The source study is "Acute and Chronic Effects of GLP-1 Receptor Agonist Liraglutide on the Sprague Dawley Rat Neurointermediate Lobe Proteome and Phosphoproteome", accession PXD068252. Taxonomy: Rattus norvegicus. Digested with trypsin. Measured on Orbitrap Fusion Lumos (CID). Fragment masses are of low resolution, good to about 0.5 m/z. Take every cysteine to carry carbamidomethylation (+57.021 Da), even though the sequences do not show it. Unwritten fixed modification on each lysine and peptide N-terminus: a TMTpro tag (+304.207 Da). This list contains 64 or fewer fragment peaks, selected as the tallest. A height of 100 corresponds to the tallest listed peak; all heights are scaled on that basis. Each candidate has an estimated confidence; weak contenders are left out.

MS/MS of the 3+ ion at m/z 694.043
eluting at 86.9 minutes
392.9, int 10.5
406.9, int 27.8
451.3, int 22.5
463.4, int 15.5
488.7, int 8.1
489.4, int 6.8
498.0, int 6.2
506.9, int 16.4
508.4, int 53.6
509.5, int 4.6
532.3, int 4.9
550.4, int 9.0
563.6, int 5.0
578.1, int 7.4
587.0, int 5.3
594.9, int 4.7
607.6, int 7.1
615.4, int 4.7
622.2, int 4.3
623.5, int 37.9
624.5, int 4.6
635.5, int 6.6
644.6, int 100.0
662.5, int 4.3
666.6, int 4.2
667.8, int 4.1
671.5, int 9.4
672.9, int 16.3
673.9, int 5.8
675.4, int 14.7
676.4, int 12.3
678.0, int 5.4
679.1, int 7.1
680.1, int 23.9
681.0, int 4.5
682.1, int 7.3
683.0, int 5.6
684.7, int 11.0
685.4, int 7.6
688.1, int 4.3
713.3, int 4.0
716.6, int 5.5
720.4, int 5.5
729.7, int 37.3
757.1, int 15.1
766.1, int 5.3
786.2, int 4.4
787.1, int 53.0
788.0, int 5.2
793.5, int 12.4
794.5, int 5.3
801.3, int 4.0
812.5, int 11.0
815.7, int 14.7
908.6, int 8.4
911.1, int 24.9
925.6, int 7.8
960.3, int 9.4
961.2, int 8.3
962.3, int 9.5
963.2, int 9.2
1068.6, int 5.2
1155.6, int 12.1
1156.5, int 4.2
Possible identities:
#1 ALWHLSCDVADGK | 0.99
Formula: C80[13C]14H148N20[15N]4O26S
Explained intensity: 59%
Backbone bonds with an ion: 10 of 12
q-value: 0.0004
From protein: Glycogen debranching enzyme (Agl, A6HVA9)
Location: 253-265
Taxon: Rattus norvegicus
Peak assignments: 406.9 [b4 2+], 451.3 [y1], 463.4 [b5 2+], 489.4 [b2], 506.9 [b6 2+], 508.4 [y2], 509.5 [y2 iso1], 587.0 [b7 2+], 623.5 [y3], 624.5 [y3 iso1], 644.6 [b8 2+], 675.4 [b3], 729.7 [b10 2+], 787.1 [b11 2+], 793.5 [y5], 812.5 [b4], 815.7 [b12 2+], 908.6 [y6], 925.6 [b5], 1068.6 [y7], 1155.6 [y8], 1156.5 [y8 iso1]